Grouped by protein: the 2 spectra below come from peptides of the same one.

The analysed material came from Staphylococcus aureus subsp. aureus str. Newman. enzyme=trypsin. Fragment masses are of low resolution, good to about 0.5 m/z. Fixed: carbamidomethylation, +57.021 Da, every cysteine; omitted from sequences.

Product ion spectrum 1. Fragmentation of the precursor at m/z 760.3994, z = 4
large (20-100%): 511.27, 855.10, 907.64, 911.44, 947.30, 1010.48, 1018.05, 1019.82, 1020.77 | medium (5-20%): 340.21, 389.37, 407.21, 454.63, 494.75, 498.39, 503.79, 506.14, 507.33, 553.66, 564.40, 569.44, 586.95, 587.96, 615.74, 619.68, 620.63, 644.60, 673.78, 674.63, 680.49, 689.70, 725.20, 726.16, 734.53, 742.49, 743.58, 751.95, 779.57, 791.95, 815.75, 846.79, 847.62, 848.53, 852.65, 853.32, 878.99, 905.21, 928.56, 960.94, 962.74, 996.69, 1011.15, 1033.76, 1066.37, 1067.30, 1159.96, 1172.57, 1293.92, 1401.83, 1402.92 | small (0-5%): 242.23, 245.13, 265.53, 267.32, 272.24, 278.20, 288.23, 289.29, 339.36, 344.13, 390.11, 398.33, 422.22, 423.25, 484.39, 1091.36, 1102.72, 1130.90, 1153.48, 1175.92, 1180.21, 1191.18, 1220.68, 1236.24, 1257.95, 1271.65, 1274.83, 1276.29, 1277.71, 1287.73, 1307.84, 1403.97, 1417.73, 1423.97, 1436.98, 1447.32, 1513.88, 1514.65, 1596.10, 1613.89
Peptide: LQANAAPIQLPIGAEDEFEAIIDLVEMK - almost certain
Explained peaks:
y2 278.20
y3 407.21
y6 734.53
y7 847.62
y11 1307.84
y12 1436.98
y16(2+) 905.21
y18(2+) 1010.48
y20(2+) 1130.90
b2 242.23
b5 498.39
b6 569.44
b8 779.57
b9 907.64
b10 1020.77
b13 1287.73
y3-H2O 389.37

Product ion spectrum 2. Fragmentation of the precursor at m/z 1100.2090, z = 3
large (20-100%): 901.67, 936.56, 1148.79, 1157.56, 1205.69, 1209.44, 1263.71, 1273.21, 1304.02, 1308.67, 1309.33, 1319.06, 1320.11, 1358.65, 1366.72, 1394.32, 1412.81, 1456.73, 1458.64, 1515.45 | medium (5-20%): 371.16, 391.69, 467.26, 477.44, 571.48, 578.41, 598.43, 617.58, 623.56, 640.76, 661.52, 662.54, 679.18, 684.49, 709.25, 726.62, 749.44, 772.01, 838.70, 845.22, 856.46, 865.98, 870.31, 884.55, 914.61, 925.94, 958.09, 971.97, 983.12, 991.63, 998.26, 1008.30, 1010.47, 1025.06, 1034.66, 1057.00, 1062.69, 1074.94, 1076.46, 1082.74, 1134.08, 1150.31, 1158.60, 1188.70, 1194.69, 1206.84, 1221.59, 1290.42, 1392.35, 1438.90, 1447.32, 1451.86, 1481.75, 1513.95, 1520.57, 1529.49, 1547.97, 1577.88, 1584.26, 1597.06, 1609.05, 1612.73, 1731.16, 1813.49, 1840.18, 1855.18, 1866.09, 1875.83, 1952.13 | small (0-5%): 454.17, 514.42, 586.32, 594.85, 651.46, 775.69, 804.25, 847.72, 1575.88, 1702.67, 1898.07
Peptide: ASLIEAVAETSDELMEKYLGDEEISVSELK - almost certain
Explained peaks:
y6 662.54
y7 775.69
y10 1148.79
y11 1205.69
y13 1481.75
y15(2+) 870.31
y18(2+) 1057.00
y20(2+) 1157.56
b5 514.42
b7 684.49
b9 884.55
b20(2+) 1076.46
b28(2+) 1520.57
y11-NH3 1188.70
y22-H2O(2+) 1263.71
b15-H2O(2+) 772.01
y12 or b24(2+) 1319.06
y11 isotope 1206.84

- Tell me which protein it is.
  Elongation factor G (fusA, A6QEJ9).

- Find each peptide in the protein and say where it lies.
  LQANAAPIQLPIGAEDEFEAIIDLVEMK (155-182), ASLIEAVAETSDELMEKYLGDEEISVSELK (212-241).

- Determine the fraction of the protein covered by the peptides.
  Coverage = 58/693 residues = 8%.